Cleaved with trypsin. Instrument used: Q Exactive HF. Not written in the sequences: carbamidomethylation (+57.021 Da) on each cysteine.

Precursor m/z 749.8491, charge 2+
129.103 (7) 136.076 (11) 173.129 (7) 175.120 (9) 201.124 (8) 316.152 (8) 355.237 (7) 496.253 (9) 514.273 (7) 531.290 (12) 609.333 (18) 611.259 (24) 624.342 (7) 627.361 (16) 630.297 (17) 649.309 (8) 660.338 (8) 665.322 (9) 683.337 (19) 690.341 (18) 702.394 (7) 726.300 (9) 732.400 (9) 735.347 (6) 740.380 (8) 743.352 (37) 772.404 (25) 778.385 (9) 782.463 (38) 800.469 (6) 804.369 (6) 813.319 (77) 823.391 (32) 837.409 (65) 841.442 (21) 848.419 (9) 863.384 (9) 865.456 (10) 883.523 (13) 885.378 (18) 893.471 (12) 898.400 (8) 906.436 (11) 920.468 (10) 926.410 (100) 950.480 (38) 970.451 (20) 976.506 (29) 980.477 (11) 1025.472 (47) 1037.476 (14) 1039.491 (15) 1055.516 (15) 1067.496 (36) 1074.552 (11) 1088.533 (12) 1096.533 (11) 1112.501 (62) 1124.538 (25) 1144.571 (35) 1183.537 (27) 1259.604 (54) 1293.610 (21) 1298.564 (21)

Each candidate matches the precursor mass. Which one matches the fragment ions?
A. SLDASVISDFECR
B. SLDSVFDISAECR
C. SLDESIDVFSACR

Best fit: A
A count of matched b and y ions gives 11 for A, 7 for B and 5 for C.

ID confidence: very high
Annotation: {"a2": 173.13, "y1": 175.12, "b2": 201.12, "b3": 316.15, "y4": 611.26, "y5": 726.30, "y6": 813.32, "y7": 926.41, "y8": 1025.47, "y9": 1112.50, "y10": 1183.54, "y11": 1298.56}